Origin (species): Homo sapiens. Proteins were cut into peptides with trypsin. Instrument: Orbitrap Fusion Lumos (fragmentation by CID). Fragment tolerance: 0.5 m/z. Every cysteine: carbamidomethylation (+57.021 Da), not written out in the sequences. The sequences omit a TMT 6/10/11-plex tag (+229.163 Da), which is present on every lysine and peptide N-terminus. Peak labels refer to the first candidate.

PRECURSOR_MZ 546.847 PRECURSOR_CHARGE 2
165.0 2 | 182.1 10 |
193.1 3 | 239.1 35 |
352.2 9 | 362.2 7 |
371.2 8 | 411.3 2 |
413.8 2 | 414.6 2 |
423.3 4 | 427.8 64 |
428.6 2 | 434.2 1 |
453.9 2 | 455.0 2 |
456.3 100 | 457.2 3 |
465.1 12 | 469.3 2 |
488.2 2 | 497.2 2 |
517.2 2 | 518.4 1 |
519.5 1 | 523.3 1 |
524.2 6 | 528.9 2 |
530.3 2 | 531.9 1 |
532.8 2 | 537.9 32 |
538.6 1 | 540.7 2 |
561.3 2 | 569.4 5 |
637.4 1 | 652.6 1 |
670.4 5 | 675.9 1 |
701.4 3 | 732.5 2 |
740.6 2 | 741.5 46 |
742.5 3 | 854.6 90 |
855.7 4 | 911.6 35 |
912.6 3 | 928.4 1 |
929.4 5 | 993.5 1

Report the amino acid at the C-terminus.
Tyrosine, i.e. Y.

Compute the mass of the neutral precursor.
Neutral mass = 2 × (m/z − 1.00728) = 1091.679 Da.

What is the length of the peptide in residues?
Residue count: 8.

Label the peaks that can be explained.
* 182.1 = y1
* 239.1 = y2
* 352.2 = y3
* 423.3 = y4
* 524.2 = y5
* 456.3 = b2
* 569.4 = b3
* 670.4 = b4
* 741.5 = b5
* 854.6 = b6
* 911.6 = b7
* 537.9 = precursor-H2O++
* 457.2 = b2 isotope
* 742.5 = b5 isotope
* 855.7 = b6 isotope
* 912.6 = b7 isotope

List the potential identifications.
{"LLLTAIGY": "very strong"}

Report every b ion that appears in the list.
b2, b3, b4, b5, b6 and b7.